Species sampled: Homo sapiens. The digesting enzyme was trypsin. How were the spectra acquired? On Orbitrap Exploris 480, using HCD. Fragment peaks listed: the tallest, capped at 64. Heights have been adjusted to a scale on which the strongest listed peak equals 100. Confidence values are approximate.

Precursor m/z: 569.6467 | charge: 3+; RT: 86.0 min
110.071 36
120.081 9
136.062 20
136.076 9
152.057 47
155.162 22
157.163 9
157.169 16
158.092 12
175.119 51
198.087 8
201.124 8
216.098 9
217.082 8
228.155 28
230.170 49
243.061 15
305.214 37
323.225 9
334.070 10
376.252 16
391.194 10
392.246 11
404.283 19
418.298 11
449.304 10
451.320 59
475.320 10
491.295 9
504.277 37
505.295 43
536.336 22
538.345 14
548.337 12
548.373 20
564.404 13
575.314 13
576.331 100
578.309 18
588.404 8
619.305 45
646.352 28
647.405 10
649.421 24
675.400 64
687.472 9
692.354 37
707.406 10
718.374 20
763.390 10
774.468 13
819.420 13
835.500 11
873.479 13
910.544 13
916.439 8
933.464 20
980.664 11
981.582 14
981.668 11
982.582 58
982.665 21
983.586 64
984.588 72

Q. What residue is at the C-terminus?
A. The residue is arginine (R).

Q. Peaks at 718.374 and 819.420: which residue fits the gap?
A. Observed 101.046, residue mass 101.048, matched to threonine (T).

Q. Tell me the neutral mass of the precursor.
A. With 1.00728 as the proton mass, (m/z − 1.00728) × 3 = 1705.918 Da.

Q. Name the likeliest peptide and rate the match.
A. [+304.2071]-AEAVVNTVDISER (99%)

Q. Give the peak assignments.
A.
576.331 → b3
675.400 → b4
175.119 → y1
619.305 → y5
505.295 → b2
504.277 → y4
305.214 → intact tag
718.374 → y6
933.464 → y8
376.252 → b1
819.420 → y7
774.468 → b5
548.337 → a3
158.092 → y1-NH3
391.194 → y3
647.405 → a4
916.439 → y8-NH3

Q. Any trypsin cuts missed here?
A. No missed cleavages.

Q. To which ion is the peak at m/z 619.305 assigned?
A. m/z 619.305 is y5: the last 5 residues (DISER), charge 1+.